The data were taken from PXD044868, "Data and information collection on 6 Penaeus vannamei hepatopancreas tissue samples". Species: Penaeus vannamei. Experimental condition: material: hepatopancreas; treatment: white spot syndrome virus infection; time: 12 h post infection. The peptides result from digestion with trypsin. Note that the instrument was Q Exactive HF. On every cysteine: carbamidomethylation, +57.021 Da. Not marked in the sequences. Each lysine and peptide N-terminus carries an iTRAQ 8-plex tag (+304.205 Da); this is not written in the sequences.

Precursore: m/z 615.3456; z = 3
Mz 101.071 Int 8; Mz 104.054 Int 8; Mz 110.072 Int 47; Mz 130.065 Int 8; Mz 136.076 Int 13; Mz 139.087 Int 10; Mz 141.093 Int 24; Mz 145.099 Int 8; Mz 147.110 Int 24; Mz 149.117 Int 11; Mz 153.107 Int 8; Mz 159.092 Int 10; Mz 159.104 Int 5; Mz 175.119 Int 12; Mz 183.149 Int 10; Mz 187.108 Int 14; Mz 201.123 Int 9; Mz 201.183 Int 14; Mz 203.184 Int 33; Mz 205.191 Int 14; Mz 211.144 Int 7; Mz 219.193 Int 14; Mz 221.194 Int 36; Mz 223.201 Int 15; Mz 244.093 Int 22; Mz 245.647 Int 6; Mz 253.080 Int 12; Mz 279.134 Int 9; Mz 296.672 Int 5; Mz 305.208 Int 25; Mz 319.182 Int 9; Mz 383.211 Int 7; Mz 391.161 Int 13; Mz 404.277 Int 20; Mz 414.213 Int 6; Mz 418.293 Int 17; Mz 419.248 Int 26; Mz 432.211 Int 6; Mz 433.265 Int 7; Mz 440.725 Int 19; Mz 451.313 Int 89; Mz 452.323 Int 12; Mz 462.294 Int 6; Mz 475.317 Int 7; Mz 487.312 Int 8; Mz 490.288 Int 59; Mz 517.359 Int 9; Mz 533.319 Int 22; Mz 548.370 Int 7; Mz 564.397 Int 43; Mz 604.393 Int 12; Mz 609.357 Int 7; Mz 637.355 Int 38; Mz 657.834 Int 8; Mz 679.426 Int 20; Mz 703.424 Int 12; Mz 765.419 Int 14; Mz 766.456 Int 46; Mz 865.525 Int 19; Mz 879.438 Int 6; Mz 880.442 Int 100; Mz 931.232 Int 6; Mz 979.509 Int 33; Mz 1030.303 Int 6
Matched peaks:
101.071,imm(Q)
187.108,VS internal
244.093,QD internal
305.208,intact tag
391.161,FQD internal
419.248,b1+
433.265,y5++
451.313,y1+
462.294,a2+
490.288,b2+
564.397,y2+
609.357,a3+
637.355,b3+
679.426,y3+
765.419,b4+
766.456,y4+
865.525,y5+
880.442,b5+
979.509,b6+
Interpretation: NAFQDVVSDIK 99%
Chemical formula: C68[13C]14H134N20[15N]2O25
Calculated monoisotopic mass: 1843.0301 Da
Error: -8.2 ppm
Backbone bonds with an ion: 10 of 10
Peptide ends: one end was not made by the enzyme
Order not shown by the fragments: none